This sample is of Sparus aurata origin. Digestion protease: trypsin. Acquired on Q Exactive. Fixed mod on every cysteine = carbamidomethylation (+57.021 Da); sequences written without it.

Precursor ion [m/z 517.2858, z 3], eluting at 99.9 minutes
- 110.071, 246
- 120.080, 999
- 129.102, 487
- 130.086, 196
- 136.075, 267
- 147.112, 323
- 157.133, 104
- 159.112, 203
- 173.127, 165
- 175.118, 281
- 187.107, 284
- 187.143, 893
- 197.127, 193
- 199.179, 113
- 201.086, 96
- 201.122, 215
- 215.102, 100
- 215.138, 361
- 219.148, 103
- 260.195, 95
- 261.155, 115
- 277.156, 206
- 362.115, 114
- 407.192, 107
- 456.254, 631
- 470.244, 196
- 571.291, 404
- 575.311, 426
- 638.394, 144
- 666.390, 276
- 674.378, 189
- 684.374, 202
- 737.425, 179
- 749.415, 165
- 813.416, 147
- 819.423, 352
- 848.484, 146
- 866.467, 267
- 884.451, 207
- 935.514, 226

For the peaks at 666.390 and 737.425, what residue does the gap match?
The difference is 71.035, which corresponds to alanine (A), residue mass 71.037.

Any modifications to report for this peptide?
No, nothing to report.

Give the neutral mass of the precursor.
1548.836 Da; that is (m/z − 1.00728) times 3.

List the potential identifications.
RGELPIAELTGHTR (99%)

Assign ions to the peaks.
175.118: y1
470.244: y4
571.291: y5
684.374: y6
813.416: y7
884.451: y8
456.254: b4
277.156: b5^2
666.390: b6
737.425: b7
866.467: b8
638.394: a6
110.071: Imm-H

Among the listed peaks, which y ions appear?
y1, y4, y5, y6, y7 and y8.